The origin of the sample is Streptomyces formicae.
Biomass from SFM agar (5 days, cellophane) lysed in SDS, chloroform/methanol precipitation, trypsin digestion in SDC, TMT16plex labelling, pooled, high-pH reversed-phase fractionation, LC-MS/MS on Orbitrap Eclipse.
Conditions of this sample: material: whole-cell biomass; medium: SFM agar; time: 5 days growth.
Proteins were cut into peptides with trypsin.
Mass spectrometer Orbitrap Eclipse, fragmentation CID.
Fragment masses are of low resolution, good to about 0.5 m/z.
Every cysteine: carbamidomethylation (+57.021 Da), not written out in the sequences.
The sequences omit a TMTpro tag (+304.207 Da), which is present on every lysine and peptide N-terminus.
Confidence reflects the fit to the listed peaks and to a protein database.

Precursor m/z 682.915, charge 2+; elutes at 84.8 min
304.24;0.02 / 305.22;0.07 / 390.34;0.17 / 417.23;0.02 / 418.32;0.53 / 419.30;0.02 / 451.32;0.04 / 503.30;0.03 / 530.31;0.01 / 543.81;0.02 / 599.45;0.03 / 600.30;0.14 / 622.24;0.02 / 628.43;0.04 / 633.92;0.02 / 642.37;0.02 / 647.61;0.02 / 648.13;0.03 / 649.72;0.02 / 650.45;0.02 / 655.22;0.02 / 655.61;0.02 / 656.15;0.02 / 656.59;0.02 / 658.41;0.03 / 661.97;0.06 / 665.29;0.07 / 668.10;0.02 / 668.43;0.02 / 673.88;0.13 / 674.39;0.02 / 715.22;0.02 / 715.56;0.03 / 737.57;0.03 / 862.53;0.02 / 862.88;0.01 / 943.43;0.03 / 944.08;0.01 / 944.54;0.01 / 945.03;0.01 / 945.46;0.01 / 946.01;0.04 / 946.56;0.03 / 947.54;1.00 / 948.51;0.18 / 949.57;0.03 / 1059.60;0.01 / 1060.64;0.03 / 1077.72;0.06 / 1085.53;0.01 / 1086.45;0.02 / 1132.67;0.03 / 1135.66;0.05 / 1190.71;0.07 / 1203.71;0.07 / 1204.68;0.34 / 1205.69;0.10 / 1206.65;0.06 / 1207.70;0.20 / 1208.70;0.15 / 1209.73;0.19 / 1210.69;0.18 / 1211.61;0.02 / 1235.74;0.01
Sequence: IPLSFSQLR, probability 50%; LPLSFSQLR, probability 50%
The I/L forms fit the peaks equally well.
Assignments (top candidate): 947.54 (y8), 418.32 (b1), 948.51 (y8 isotope), 390.34 (a1), 673.88 (parent-H2O++), 1190.71 (b8), 1077.72 (b7), 628.43 (b3), 1060.64 (b7-NH3), 503.30 (y4), 949.57 (b6), 715.56 (b4), 419.30 (b1 isotope), 862.53 (b5), 1059.60 (b7-H2O)